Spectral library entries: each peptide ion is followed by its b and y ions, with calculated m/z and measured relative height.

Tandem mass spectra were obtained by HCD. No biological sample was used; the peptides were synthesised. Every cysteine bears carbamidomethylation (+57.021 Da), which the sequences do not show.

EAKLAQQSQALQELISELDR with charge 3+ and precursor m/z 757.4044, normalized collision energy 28
[
175.119/12 y1+
201.087/2 b2+
290.146/9 y2+
329.182/4 b3+
366.698/2 y6++
403.230/12 y3+
428.730/3 b8++
492.759/11 b9++
513.303/9 b5+
528.278/40 b10++
532.273/24 y4+
551.791/4 y9++
584.820/8 b11++
608.333/3 y10++
619.305/100 y5+
641.362/9 b6+
648.849/12 b12++
713.370/33 b13++
732.389/88 y6+
751.396/8 y13++
769.420/9 b7+
769.912/11 b14++
826.454/3 b15++
845.473/50 y7+
856.452/7 b8+
974.515/55 y8+
984.511/8 b9+
1055.548/19 b10+
1102.574/44 y9+
1168.632/15 b11+
1215.658/14 y10+
1286.695/9 y11+
1296.691/3 b12+
1425.733/2 b13+
]

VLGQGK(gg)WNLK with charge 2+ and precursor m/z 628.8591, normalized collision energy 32
[
147.113/35 y1+
213.160/30 b2+
260.197/12 y2+
374.240/17 y3+
398.240/6 b4+
522.783/13 y8++
560.319/19 y4+
579.325/12 y9++
802.457/15 y5+
859.478/92 y6+
987.537/16 y7+
1044.558/100 y8+
1110.605/6 b9+
1157.643/7 y9+
]

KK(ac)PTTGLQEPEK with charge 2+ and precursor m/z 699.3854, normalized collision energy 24
[
147.113/2 y1+
299.208/57 b2+
373.208/12 y3+
502.251/3 y4+
550.285/4 y10++
626.333/2 b11++
630.309/1 y5+
635.338/49 y11++
768.461/1 b7+
800.415/3 y7+
896.520/2 b8+
901.463/3 y8+
1002.510/2 y9+
1025.563/9 b9+
1099.563/100 y10+
1251.658/3 b11+
1269.668/6 y11+
]

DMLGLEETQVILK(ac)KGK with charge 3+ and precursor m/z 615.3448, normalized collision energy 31
[
147.113/8 y1+
204.134/15 y2+
247.075/56 b2+
332.229/18 y3+
360.159/3 b3+
417.180/3 b4+
502.335/16 y4+
528.842/10 y9++
593.364/21 y10++
615.419/35 y5+
657.885/33 y11++
714.427/23 y12++
728.503/26 y6+
742.938/100 y13++
799.480/64 y14++
827.571/17 y7+
955.630/12 y8+
1056.678/18 y9+
1185.720/13 y10+
1314.763/8 y11+
]